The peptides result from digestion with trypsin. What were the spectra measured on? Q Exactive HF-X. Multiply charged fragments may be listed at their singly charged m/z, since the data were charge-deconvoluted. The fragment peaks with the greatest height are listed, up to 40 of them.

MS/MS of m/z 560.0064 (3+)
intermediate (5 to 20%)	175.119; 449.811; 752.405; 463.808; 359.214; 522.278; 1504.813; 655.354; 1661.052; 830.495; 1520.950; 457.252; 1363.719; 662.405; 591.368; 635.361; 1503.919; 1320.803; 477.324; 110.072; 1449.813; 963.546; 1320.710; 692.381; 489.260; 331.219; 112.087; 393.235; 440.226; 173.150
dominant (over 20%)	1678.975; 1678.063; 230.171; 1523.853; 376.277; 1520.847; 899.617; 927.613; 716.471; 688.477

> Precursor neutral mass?
That works out to 1676.997 Da: (m/z − 1.00728) × 3.

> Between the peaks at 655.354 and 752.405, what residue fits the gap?
The separation is 97.051, consistent with proline (P) at residue mass 97.053.

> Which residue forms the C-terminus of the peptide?
Arginine, i.e. R.

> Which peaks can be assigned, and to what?
175.12 (y1+), 457.25 (y4+), 655.35 (y6+), 752.41 (y7+), 359.21 (b1+), 716.47 (b2+), 463.81 (b4++), 440.23 (y4-NH3+), 331.22 (a1+), 688.48 (a2+), 112.09 (imm R-NH3), 230.17 (cleaved tag)

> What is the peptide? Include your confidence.
(+229.16)-EK(+229.16)PLPPTPGQR
Reliability: confident, 99%

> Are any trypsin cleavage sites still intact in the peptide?
No.

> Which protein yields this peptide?
WAS/WASL-interacting protein family member 2 (WIPF2, Q8TF74), residues 206 to 216.

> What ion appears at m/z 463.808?
m/z 463.808 is b4++: the first 4 residues (EKPL), charge 2+.